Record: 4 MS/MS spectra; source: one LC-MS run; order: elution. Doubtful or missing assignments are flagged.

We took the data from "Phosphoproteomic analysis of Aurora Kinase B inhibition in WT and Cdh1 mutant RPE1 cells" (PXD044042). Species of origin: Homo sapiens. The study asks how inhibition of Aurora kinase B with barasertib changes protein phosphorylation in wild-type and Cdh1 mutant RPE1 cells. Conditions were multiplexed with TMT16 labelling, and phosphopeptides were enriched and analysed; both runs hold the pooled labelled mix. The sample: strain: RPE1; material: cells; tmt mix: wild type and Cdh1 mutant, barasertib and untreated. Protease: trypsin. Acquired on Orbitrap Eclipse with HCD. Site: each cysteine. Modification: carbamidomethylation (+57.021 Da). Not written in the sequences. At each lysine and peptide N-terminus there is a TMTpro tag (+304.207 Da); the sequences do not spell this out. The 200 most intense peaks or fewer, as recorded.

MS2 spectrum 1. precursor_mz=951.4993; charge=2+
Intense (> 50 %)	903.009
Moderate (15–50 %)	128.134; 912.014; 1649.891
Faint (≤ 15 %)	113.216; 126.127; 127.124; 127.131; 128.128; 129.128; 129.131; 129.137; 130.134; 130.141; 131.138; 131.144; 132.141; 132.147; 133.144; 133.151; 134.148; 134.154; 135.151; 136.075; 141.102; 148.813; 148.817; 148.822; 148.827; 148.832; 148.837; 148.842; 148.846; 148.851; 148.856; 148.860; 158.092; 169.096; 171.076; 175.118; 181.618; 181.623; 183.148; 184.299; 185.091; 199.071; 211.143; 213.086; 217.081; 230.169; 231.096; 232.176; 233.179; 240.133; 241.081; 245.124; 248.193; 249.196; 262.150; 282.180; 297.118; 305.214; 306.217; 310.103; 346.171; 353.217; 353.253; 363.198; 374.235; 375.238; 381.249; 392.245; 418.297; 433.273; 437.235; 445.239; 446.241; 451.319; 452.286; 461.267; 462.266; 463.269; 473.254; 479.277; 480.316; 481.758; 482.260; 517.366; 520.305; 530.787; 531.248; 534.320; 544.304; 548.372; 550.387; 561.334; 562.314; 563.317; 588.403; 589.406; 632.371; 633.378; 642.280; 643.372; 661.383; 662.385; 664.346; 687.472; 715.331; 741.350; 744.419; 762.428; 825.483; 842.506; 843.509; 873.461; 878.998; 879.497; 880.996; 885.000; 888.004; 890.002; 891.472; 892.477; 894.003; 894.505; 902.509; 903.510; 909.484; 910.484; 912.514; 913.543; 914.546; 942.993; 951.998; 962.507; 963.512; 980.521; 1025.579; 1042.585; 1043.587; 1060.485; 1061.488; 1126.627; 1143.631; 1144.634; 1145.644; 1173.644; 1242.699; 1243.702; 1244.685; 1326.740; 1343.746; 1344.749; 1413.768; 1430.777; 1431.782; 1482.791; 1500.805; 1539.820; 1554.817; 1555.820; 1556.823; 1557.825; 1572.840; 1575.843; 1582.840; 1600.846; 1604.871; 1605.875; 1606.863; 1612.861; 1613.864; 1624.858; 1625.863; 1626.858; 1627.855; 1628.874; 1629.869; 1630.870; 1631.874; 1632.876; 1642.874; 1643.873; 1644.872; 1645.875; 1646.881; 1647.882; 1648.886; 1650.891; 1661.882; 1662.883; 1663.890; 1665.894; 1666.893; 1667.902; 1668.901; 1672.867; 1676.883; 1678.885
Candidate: S(+79.97)STVTEAPIAVVTSR
Conf.: 55%
Lower-ranked matches: SS(+79.97)TVTEAPIAVVTSR (prob. 25%); SST(+79.97)VTEAPIAVVTSR (prob. 20%)
The fragments leave the site open.
Protein's organism: Homo sapiens | Neutral mass: 1900.984 Da
Fragment assignments, assuming the first: 126.127 reporter ion, 127.124 reporter ion, 127.131 reporter ion, 128.128 reporter ion, 128.134 reporter ion, 129.128 reporter ion, 129.131 reporter ion, 129.137 reporter ion, 130.134 reporter ion, 130.141 reporter ion, 131.138 reporter ion, 131.144 reporter ion, 132.141 reporter ion, 132.147 reporter ion, 133.144 reporter ion, 133.151 reporter ion, 134.148 reporter ion, 134.154 reporter ion, 135.151 reporter ion, 158.092 y_1-NH3, 175.118 y_1, 245.124 y_2-NH3, 262.150 y_2, 305.214 intact tag, 306.217 intact tag+i, 346.171 y_3-NH3, 363.198 y_3, 445.239 y_4-NH3, 461.267 b_2-H3PO4, 462.266 y_4, 463.269 y_4+i, 531.248 a_2, 544.304 y_5-NH3, 561.334 y_5, 562.314 b_3-H3PO4, 563.317 b_3-H3PO4+i, 632.371 y_6, 642.280 b_3-H2O, 661.383 b_4-H3PO4, 662.385 b_4-H3PO4+i, 741.350 b_4-H2O, 762.428 b_5-H3PO4, 825.483 y_8-NH3, 842.506 y_8, 891.472 b_6-H3PO4, 892.477 b_6-H3PO4+i, 902.509 parent-H3PO4^2, 913.543 y_9, 962.507 b_7-H3PO4, 963.512 b_7-H3PO4+i, 1042.585 y_10, 1060.485 b_7, 1061.488 b_7+i, 1143.631 y_11, 1242.699 y_12, 1343.746 y_13, 1430.777 y_14

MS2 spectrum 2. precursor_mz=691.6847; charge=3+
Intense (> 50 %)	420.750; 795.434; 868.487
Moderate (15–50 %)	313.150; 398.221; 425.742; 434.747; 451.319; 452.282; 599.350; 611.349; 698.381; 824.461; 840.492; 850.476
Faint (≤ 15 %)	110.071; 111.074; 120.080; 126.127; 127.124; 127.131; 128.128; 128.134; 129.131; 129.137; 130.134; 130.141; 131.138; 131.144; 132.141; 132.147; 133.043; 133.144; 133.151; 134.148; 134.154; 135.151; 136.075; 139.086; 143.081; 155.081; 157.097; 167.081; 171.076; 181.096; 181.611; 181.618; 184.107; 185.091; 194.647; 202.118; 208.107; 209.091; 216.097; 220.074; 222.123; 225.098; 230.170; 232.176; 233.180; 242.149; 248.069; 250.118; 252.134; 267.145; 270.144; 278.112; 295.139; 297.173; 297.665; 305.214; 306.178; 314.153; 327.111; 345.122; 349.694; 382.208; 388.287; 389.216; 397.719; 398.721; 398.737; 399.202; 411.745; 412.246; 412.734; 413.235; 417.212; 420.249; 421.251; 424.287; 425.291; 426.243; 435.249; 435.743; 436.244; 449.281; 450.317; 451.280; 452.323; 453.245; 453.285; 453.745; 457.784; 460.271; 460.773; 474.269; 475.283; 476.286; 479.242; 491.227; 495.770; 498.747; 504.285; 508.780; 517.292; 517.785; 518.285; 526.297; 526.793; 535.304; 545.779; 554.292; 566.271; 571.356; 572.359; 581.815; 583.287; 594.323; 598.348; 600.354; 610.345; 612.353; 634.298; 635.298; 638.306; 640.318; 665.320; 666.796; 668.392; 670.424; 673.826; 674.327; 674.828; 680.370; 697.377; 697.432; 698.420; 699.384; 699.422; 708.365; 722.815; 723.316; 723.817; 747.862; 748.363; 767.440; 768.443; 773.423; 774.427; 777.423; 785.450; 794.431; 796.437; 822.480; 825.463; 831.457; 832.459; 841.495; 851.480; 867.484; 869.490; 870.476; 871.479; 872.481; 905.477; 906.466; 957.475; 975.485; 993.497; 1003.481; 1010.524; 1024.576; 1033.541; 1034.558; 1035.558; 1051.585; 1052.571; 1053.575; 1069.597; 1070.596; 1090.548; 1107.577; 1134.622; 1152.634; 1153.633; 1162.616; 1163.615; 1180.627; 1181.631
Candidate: FFVS(+79.97)TPSQPSCK
Conf.: 70%
Lower-ranked matches: FFVST(+79.97)PSQPSCK (prob. 30%)
The fragments leave the site open.
Protein's organism: Homo sapiens | Neutral mass: 2072.032 Da
Fragment assignments, assuming the first: 120.080 immonium F, 126.127 reporter ion, 127.124 reporter ion, 127.131 reporter ion, 128.128 reporter ion, 128.134 reporter ion, 129.131 reporter ion, 129.137 reporter ion, 130.134 reporter ion, 130.141 reporter ion, 131.138 reporter ion, 131.144 reporter ion, 132.141 reporter ion, 132.147 reporter ion, 133.043 immonium C(cam), 133.144 reporter ion, 133.151 reporter ion, 134.148 reporter ion, 134.154 reporter ion, 135.151 reporter ion, 157.097 int. PS-CO, 167.081 int. PS-H2O, 185.091 int. PS, 216.097 int. SQ, 220.074 int. SC-CO, 248.069 int. SC, 295.139 int. PSQ-H2O, 297.665 y_2-NH3^2, 305.214 intact tag, 306.178 y_2^2, 313.150 int. PSQ, 314.153 int. PSQ+i, 327.111 int. PSC-H2O, 345.122 int. PSC, 349.694 y_3^2, 389.216 y_4-H2O^2, 398.221 y_4^2, 398.721 y_4^2+i, 424.287 a_1, 425.291 a_1+i, 451.319 y_1, 452.282 b_1, 452.323 y_1+i, 453.245 y_5-H2O^2, 453.285 b_1+i, 453.745 y_5-H2O^2+i, 545.779 y_7-NH3^2, 554.292 y_7^2, 571.356 a_2, 572.359 a_2+i, 594.323 y_2-NH3, 599.350 b_2, 600.354 b_2+i, 611.349 y_2, 612.353 y_2+i, 670.424 a_3, 680.370 y_3-H2O, 698.381 y_3, 698.420 b_3, 699.384 y_3+i, 699.422 b_3+i, 767.440 b_4-H3PO4, 768.443 b_4-H3PO4+i, 777.423 y_4-H2O, 795.434 y_4, 796.437 y_4+i, 868.487 b_5-H3PO4, 869.490 b_5-H3PO4+i, 905.477 y_5-H2O, 906.466 y_5-NH3, 993.497 y_6-NH3, 1010.524 y_6, 1052.571 b_7-H3PO4, 1053.575 b_7-H3PO4+i, 1090.548 y_7-NH3, 1107.577 y_7, 1180.627 b_8-H3PO4, 1181.631 b_8-H3PO4+i

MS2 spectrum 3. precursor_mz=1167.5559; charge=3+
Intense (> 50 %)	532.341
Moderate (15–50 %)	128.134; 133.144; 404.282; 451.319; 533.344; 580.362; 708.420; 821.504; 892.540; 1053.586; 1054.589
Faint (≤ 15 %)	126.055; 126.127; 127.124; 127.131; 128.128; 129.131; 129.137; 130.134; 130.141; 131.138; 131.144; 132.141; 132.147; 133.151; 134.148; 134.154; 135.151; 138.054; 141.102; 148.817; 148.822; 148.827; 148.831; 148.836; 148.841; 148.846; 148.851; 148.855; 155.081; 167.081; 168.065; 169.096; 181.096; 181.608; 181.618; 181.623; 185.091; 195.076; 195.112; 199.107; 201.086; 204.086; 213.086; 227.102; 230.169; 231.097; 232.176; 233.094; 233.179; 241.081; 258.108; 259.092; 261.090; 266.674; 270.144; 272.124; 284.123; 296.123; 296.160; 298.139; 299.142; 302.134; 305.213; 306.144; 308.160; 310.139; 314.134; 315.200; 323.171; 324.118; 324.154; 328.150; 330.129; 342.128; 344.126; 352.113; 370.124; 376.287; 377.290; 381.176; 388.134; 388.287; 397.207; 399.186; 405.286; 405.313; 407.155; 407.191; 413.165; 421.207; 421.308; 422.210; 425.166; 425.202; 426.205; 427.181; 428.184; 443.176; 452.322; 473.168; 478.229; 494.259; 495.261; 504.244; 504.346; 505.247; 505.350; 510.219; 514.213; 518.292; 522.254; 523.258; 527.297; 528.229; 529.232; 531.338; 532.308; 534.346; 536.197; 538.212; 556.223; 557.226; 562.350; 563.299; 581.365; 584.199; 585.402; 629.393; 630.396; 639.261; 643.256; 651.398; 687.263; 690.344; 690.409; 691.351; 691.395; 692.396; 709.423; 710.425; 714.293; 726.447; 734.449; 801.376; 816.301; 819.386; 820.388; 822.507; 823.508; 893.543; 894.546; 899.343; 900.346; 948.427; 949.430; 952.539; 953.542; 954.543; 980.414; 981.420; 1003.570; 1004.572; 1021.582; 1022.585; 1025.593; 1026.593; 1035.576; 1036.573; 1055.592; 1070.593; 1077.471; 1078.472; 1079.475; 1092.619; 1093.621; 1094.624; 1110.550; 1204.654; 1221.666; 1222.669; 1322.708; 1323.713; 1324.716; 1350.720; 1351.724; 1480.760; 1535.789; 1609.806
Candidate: VQPPPETPAEEEMET(+79.97)ETEAEALQEK
Conf.: 90%
Lower-ranked matches: VQPPPETPAEEEMETET(+79.97)EAEALQEK (prob. 5%)
The fragments leave the site open.
Modified residues: phosphorylation on T15 | Calculated monoisotopic mass: 3499.6450 Da | Bonds covered: 16 of 24 | Protein's organism: Homo sapiens | Neutral mass: 3499.646 Da
Fragment assignments, assuming the first: 126.127 reporter ion, 127.124 reporter ion, 127.131 reporter ion, 128.128 reporter ion, 128.134 reporter ion, 129.131 reporter ion, 129.137 reporter ion, 130.134 reporter ion, 130.141 reporter ion, 131.138 reporter ion, 131.144 reporter ion, 132.141 reporter ion, 132.147 reporter ion, 133.144 reporter ion, 133.151 reporter ion, 134.148 reporter ion, 134.154 reporter ion, 135.151 reporter ion, 141.102 int. PA-CO, 169.096 int. PA, 181.096 int. TP-H2O, 195.112 int. PP, 199.107 int. TP, 201.086 int. AE, 213.086 int. ET-H2O, 227.102 int. PE, 231.097 int. ET, 233.094 int. EM-CO, 241.081 int. EE-H2O, 258.108 int. QE, 259.092 int. EE, 261.090 int. EM, 270.144 int. TPA, 272.124 int. AEA, 284.123 int. TEA-H2O, 298.139 int. PAE, 299.142 int. PAE+i, 302.134 int. TEA, 305.213 intact tag, 306.144 int. PPE-H2O, 310.139 int. PET-H2O, 323.171 int. QPP, 324.154 int. PPE, 328.150 int. PET, 330.129 int. AEE, 370.124 int. EEE-H2O, 376.287 a_1, 377.290 a_1+i, 388.134 int. EEE, 399.186 int. ETPA, 404.282 b_1, 405.286 b_1+i, 421.207 int. PPPE, 422.210 int. PPPE+i, 425.202 int. PPET, 427.181 int. PAEE, 428.184 int. PAEE+i, 451.319 y_1, 452.322 y_1+i, 504.346 a_2, 505.350 a_2+i, 522.254 int. PPPET, 523.258 int. PPPET+i, 532.341 b_2, 533.344 b_2+i, 534.346 b_2+2i, 556.223 int. PAEEE, 557.226 int. PAEEE+i, 562.350 y_2-H2O, 580.362 y_2, 581.365 y_2+i, 629.393 b_3, 630.396 b_3+i, 687.263 int. PAEEEM, 690.409 y_3-H2O, 691.395 y_3-NH3, 692.396 y_3-NH3+i, 708.420 y_3, 709.423 y_3+i, 710.425 y_3+2i, 726.447 b_4, 821.504 y_4, 822.507 y_4+i, 823.508 y_4+2i, 892.540 y_5, 893.543 y_5+i, 894.546 y_5+2i, 952.539 b_6, 953.542 b_6+i, 954.543 b_6+2i, 1003.570 y_6-H2O, 1004.572 y_6-H2O+i, 1021.582 y_6, 1022.585 y_6+i, 1025.593 a_7, 1026.593 a_7+i, 1035.576 b_7-H2O, 1036.573 b_7-H2O+i, 1053.586 b_7, 1054.589 b_7+i, 1055.592 b_7+2i, 1092.619 y_7, 1093.621 y_7+i, 1094.624 y_7+2i, 1204.654 b_9-NH3, 1221.666 b_9, 1222.669 b_9+i, 1322.708 y_9, 1323.713 y_9+i, 1324.716 y_9+2i, 1350.720 b_10, 1351.724 b_10+i

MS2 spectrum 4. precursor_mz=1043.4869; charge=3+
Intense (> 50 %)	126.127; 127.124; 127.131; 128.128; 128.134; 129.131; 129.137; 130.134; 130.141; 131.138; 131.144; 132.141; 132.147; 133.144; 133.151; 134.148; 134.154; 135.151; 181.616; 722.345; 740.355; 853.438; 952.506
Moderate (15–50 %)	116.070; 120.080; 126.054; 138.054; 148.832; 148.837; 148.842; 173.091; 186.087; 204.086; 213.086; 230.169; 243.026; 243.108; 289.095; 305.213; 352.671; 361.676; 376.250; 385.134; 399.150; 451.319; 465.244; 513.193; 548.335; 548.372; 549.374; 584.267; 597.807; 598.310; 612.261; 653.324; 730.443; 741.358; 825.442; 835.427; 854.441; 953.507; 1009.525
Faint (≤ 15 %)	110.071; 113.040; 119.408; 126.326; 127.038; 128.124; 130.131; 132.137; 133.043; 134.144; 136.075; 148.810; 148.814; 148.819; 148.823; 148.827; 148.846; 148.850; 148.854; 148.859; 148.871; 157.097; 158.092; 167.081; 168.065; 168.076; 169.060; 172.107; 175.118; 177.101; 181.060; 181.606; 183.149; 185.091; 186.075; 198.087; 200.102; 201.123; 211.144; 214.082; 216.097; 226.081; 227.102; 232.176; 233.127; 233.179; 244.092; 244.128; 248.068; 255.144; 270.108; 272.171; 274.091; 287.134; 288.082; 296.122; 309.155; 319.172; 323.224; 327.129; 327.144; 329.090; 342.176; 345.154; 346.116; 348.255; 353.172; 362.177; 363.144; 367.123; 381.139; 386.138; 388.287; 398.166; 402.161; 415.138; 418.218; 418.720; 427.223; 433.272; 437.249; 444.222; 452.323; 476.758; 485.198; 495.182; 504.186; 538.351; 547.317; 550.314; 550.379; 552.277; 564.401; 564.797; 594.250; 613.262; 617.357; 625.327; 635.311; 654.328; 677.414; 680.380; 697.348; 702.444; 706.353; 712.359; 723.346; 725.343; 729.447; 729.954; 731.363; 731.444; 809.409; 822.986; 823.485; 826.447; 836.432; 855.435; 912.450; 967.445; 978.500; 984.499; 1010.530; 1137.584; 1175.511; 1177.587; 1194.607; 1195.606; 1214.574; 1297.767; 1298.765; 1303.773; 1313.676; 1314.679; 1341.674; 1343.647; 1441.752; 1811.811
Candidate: CSTSLVGQGFVPDGDQVLCQGCSQAGP
Conf.: 90%
Lower-ranked matches: -
Modified residues: only the fixed ones | Calculated monoisotopic mass: 3127.4334 Da | Bonds covered: 13 of 26 | Protein's organism: Homo sapiens | Neutral mass: 3127.439 Da
Fragment assignments: 116.070 y_1, 120.080 immonium F, 126.127 reporter ion, 127.124 reporter ion, 127.131 reporter ion, 128.124 reporter ion, 128.128 reporter ion, 128.134 reporter ion, 129.131 reporter ion, 129.137 reporter ion, 130.131 reporter ion, 130.134 reporter ion, 130.141 reporter ion, 131.138 reporter ion, 131.144 reporter ion, 132.137 reporter ion, 132.141 reporter ion, 132.147 reporter ion, 133.043 immonium C(cam), 133.144 reporter ion, 133.151 reporter ion, 134.144 reporter ion, 134.148 reporter ion, 134.154 reporter ion, 135.151 reporter ion, 173.091 y_2, 243.108 int. GQG, 244.128 y_3, 270.108 int. PDG, 287.134 int. SQA, 288.082 int. DGD, 305.213 intact tag, 342.176 int. VGQG, 346.116 int. CQG, 385.134 int. PDGD, 386.138 int. PDGD+i, 437.249 a_1, 465.244 b_1, 513.193 int. PDGDQ, 552.277 b_2, 612.261 int. PDGDQV, 613.262 int. PDGDQV+i, 625.327 a_3, 635.311 b_3-H2O, 653.324 b_3, 654.328 b_3+i, 712.359 a_4, 722.345 b_4-H2O, 723.346 b_4-H2O+i, 740.355 b_4, 741.358 b_4+i, 825.442 a_5, 826.447 a_5+i, 835.427 b_5-H2O, 836.432 b_5-H2O+i, 853.438 b_5, 854.441 b_5+i, 952.506 b_6, 953.507 b_6+i, 1009.525 b_7, 1010.530 b_7+i, 1137.584 b_8, 1177.587 b_9-NH3, 1194.607 b_9, 1195.606 b_9+i, 1313.676 a_10, 1314.679 a_10+i, 1341.674 b_10